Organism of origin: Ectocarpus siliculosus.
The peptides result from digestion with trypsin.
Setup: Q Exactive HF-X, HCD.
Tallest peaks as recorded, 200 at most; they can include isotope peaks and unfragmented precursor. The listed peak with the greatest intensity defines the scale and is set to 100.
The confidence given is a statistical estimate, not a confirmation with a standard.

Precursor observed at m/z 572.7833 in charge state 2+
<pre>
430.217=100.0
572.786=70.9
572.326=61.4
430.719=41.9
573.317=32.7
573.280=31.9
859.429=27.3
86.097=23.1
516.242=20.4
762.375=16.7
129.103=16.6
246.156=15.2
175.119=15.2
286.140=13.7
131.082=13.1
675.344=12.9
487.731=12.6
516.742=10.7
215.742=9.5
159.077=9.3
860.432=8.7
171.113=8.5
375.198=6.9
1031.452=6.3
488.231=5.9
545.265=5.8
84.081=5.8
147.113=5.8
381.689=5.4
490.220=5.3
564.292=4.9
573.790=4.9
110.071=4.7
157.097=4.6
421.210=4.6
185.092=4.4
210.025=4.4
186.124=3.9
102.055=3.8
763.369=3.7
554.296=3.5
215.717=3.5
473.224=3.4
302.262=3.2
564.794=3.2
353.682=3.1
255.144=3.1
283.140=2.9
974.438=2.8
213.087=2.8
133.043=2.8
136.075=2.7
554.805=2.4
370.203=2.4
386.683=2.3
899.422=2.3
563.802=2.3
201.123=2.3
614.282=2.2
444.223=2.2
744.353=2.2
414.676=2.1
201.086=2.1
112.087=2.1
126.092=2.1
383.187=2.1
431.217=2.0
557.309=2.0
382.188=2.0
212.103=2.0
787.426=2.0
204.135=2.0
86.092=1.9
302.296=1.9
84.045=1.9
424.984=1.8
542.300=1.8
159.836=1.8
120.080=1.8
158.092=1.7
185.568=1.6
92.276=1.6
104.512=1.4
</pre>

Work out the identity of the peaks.
175.119 [y1], 246.156 [y2], 375.198 [y3], 490.220 [y4], 675.344 [y6], 762.375 [y7], 381.689 [y7++], 859.429 [y8], 430.217 [y8++], 487.731 [y9++], 516.242 [y10++], 171.113 [b2], 286.140 [b3], 383.187 [b4], 899.422 [b9], 158.092 [y1-NH3], 421.210 [y8-H2O++], 572.786 [prec++], 157.097 [internal PS-CO], 185.092 [internal PS], 186.124 [internal GK], 201.086 [internal EA], 213.087 [internal DP], 614.282 [internal PSGKDE], 84.045 [immonium E-H2O], 84.081 [immonium K-NH3], 86.097 [immonium L/I], 102.055 [immonium E], 112.087 [immonium R-NH3], 382.188 [y7++ M+1], 430.719 [y8++ M+1], 431.217 [y8++ M+2], 488.231 [y9++ M+1], 516.742 [y10++ M+1], 860.432 [y8 M+1]

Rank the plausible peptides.
IGDPSGKDEAR - confident

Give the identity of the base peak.
The ion at m/z 430.217 is y8++, corresponding to the last 8 residues (PSGKDEAR), charge 2+.

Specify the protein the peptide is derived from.
Tyrosine--tRNA ligase (Esi_0053_0006, D8LPN5), residues 186 to 196.